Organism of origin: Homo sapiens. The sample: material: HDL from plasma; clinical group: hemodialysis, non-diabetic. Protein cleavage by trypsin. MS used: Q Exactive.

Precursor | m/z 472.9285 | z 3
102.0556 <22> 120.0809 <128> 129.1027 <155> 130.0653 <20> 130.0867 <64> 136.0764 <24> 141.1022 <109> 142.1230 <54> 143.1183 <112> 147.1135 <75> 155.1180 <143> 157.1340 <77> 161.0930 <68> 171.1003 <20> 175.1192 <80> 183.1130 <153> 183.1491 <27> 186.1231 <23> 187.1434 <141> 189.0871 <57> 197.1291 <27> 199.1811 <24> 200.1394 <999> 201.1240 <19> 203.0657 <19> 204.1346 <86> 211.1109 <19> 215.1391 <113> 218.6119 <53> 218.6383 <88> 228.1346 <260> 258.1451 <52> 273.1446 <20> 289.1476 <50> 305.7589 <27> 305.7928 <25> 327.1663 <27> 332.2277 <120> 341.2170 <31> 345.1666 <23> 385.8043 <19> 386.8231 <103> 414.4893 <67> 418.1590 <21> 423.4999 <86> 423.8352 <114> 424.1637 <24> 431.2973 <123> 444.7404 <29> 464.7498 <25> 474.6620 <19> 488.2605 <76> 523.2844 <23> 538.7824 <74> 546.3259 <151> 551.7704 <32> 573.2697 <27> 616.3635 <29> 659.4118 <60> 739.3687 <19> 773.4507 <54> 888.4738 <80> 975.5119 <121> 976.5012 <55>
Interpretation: NILTSNNIDVK(+58.01)K
Confidence: 35%
Competing matches: nothing close
Precursor neutral mass: 1415.764 Da
Labelled peaks: 129.1027 = y1-H2O, 130.0867 = y1-NH3, 147.1135 = y1, 200.1394 = a2, 211.1109 = b2-NH3, 228.1346 = b2, 341.2170 = b3, 444.7404 = y7++, 488.2605 = y8++, 538.7824 = y9++, 739.3687 = b7-H2O, 888.4738 = y7, 975.5119 = y8